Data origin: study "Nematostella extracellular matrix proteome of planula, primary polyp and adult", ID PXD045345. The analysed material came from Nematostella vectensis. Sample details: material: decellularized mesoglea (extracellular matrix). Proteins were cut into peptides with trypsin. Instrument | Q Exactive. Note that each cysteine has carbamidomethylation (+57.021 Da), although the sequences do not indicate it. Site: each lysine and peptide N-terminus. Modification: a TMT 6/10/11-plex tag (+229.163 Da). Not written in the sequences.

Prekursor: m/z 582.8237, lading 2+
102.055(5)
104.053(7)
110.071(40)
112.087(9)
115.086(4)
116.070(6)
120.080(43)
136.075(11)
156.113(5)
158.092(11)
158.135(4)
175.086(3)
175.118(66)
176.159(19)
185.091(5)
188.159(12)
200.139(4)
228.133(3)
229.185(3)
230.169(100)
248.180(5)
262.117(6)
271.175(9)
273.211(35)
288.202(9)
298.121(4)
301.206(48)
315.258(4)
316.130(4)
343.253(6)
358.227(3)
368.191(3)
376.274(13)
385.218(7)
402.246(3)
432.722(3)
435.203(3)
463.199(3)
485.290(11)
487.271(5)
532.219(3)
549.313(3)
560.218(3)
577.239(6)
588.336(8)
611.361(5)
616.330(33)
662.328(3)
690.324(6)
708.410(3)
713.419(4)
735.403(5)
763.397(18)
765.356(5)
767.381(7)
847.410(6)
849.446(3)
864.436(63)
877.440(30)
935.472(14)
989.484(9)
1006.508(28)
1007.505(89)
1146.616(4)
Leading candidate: APSMFNIR (0.99)
Calculated mass: 1163.6324 Da
Share of listed intensity explained: 64%
Taxon: Nematostella vectensis
Precursor neutral mass: 1163.633 Da
Assigned peaks:
y(1) +R: 175.12
y(2) +I: 288.20
y(3) +N: 402.25
y(4) +F: 549.31
y(6) +SM: 767.38
y(7) +P: 864.44
y(7)^2: 432.72
b(1) +A: 301.21
b(3) +PS: 485.29
b(4) +M: 616.33
b(5) +F: 763.40
b(6) +N: 877.44
y(1)-NH3: 158.09
y(2)-NH3: 271.18
y(3)-NH3: 385.22
y(7)-NH3: 847.41
a(1): 273.21
a(4): 588.34
a(5): 735.40
a(6): 849.45
PS internal: 185.09
NI-CO internal: 200.14
NI internal: 228.13
FN internal: 262.12
PSM-H2O internal: 298.12
PSM internal: 316.13
PSMF internal: 463.20
PSMFN internal: 577.24
PSMFNI internal: 690.32
Imm-M: 104.05
Imm-R-NH3: 112.09
Imm-F: 120.08
cleaved tag: 230.17